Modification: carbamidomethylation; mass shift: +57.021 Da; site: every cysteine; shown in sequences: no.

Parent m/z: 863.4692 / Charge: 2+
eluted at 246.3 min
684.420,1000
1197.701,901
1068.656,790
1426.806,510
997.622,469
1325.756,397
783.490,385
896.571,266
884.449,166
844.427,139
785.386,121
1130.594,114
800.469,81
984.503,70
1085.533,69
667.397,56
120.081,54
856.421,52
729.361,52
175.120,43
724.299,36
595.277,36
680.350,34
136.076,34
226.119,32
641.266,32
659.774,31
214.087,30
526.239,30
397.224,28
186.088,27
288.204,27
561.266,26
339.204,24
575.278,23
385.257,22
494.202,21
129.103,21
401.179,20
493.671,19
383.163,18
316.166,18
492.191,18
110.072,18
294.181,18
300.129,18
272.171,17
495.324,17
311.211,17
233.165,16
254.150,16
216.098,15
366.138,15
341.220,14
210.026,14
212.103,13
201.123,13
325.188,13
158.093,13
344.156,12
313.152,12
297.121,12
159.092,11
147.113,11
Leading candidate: NANTQEATLVPWLLR (very strong)
Modifications: none | Theoretical neutral mass: 1724.9210 Da | Precursor error: +1.7 ppm | Explained intensity: 75% | Backbone bonds with an ion: 11 of 14 | Precursor neutral mass: 1724.924 Da
Assigned peaks:
mz,ion
158.09,a2
159.09,imm W
175.12,y1
186.09,b2
216.10,int(NT)
288.20,y2
300.13,b3
344.16,int(NTQ)
397.22,int(PWL)
401.18,b4
667.40,y5-NH3
684.42,y5
783.49,y6
896.57,y7
997.62,y8
1068.66,y9
1197.70,y10
1325.76,y11
1426.81,y12

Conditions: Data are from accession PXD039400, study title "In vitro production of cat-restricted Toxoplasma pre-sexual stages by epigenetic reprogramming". The study's record names Homo sapiens and Toxoplasma gondii RH. Sample conditions: strain: RH AP2XII-1 mAID / AP2XI-2 mAID; material: infected human foreskin fibroblast cells; genotype: AP2XII-1 and AP2XI-2 conditional double knockdown (auxin-inducible degron); treatment: indole-3-acetic acid (AP2 depletion); time: 48 h; medium: DMEM with 10% fetal bovine serum. The digestion used trypsin. These spectra were measured on Q Exactive HF.